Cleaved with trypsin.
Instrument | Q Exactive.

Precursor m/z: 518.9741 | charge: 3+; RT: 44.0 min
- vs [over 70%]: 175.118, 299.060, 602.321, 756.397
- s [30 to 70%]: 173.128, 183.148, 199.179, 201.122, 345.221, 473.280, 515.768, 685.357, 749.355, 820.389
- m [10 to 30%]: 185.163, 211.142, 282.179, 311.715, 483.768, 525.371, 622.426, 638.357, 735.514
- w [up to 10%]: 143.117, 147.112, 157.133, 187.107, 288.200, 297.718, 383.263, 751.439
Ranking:
1. VKLIAPIAM(ox)EQGLR: confident, 99%
Modifications: oxidation on M9 | Explained intensity: 67% | Bond coverage: 9 of 13 | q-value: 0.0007 | Residues the ladder does not order: V1-A5
What each peak is: 175.118 y1; 288.200 y2; 345.221 y3; 473.280 y4; 602.321 y5; 749.355 y6; 820.389 y7; 515.768 y9++; 525.371 b5; 622.426 b6; 311.715 b6++; 735.514 b7; 685.357 y6-CH4SO; 756.397 y7-CH4SO; 483.768 y9-CH4SO++; 211.142 b2-NH3; 282.179 int(IAP)